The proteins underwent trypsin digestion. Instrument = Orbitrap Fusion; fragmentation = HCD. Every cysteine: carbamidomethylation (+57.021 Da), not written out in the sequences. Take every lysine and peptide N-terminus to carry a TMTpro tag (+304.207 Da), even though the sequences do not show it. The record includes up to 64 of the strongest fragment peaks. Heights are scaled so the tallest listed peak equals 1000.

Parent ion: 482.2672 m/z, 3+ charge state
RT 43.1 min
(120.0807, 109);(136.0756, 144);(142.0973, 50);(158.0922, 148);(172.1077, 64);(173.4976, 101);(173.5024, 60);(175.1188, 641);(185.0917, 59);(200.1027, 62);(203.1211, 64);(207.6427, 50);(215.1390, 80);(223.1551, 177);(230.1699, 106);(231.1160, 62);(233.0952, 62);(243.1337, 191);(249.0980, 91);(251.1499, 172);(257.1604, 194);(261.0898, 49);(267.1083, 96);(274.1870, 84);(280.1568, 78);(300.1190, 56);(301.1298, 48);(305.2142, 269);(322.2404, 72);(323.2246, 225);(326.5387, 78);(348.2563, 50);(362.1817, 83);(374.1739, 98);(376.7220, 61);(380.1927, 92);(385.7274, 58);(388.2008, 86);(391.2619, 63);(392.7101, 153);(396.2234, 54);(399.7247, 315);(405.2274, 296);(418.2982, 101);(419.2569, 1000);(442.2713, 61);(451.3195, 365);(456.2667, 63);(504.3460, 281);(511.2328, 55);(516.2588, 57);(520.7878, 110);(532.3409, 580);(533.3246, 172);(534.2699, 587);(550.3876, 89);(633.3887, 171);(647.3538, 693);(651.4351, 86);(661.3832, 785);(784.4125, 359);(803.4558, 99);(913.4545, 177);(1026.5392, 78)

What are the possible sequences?
NLEHLEMVR
How sure: 99%

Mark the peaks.
158.0922 -> y1-NH3; 175.1188 -> y1; 203.1211 -> int. MV-CO; 215.1390 -> int. LE-CO; 223.1551 -> int. HL-CO; 231.1160 -> int. MV; 233.0952 -> int. EM-CO; 243.1337 -> int. LE; 249.0980 -> int. EH-H2O; 251.1499 -> int. HL; 257.1604 -> y2-NH3; 261.0898 -> int. EM; 267.1083 -> int. EH; 274.1870 -> y2; 305.2142 -> cleaved tag; 362.1817 -> int. LEH-H2O; 374.1739 -> int. LEM; 380.1927 -> int. LEH; 388.2008 -> y3-NH3; 391.2619 -> a1; 392.7101 -> y6 2+; 399.7247 -> b4 2+; 405.2274 -> y3; 419.2569 -> b1; 456.2667 -> b5 2+; 504.3460 -> a2; 511.2328 -> int. HLEM; 516.2588 -> y4-H2O; 520.7878 -> b6 2+; 532.3409 -> b2; 534.2699 -> y4; 633.3887 -> a3; 647.3538 -> y5; 661.3832 -> b3; 784.4125 -> y6; 913.4545 -> y7; 1026.5392 -> y8

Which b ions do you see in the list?
b1, b2, b3, b4, b5 and b6.

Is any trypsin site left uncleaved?
None were missed.

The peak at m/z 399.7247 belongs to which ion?
Ion: b4 2+. m/z: 399.7247. Corresponds to the first 4 residues (NLEH), charge 2+.